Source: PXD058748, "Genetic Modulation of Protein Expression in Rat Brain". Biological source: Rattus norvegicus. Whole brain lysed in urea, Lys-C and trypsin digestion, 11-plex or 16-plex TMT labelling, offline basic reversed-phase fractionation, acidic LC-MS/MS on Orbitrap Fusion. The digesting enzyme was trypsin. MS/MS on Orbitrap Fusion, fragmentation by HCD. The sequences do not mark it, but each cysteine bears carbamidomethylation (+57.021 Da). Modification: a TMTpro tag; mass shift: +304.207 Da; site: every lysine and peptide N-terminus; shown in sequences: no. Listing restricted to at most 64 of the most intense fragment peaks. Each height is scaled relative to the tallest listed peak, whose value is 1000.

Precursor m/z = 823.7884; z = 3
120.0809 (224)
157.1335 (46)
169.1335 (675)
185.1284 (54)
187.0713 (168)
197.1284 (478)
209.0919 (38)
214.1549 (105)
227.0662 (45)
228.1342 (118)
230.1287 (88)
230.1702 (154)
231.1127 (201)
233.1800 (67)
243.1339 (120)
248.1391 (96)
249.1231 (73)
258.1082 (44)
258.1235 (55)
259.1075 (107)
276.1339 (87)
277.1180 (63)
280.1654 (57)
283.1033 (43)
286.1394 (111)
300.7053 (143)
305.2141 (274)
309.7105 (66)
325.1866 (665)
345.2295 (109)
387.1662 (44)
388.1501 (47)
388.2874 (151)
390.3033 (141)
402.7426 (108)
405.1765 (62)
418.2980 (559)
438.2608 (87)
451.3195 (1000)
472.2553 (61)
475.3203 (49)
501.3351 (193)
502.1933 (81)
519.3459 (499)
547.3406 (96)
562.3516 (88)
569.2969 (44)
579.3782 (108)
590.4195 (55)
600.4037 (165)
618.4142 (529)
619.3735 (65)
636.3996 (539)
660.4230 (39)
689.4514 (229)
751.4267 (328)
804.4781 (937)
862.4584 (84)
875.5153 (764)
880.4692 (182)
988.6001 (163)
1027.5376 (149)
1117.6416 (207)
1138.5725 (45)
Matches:
1. LTVADALEPVQFEDGQK picked at isotope +1 (90%)
Molecular formula: C98[13C]14H180N22[15N]4O35; Monoisotopic mass: 2467.3456 Da; Share of listed intensity explained: 85%; Backbone bonds with an ion: 14 of 16; Precursor neutral mass: 2468.343 Da (M+1 peak); Order not shown by the fragments: P9-Q11
What each peak is:
y1 +K: 451.3195
y2 +Q: 579.3782
y3 +G: 636.3996
y4 +D: 751.4267
y5 +E: 880.4692
y6 +F: 1027.5376
b1 +L: 418.2980
b2 +T: 519.3459
b3 +V: 618.4142
b4 +A: 689.4514
b5 +D: 804.4781
b6 +A: 875.5153
b7 +L: 988.6001
b8 +E: 1117.6416
y2-17: 562.3516
y3-17: 619.3735
y5-18: 862.4584
y7-17: 1138.5725
y7-18^2: 569.2969
b2-18: 501.3351
b3-18: 600.4037
a1: 390.3033
a3: 590.4195
AL-28 internal: 157.1335
PV-28 internal: 169.1335
AL internal: 185.1284
AD internal: 187.0713
PV internal: 197.1284
VQ internal: 228.1342
LE internal: 243.1339
QF-28 internal: 248.1391
FE-28 internal: 249.1231
ADA internal: 258.1082
FE-18 internal: 259.1075
QF internal: 276.1339
FE internal: 277.1180
VAD internal: 286.1394
PVQ internal: 325.1866
QFE-18 internal: 387.1662
QFE internal: 405.1765
PVQF internal: 472.2553
F immonium: 120.0809
cleaved tag: 305.2141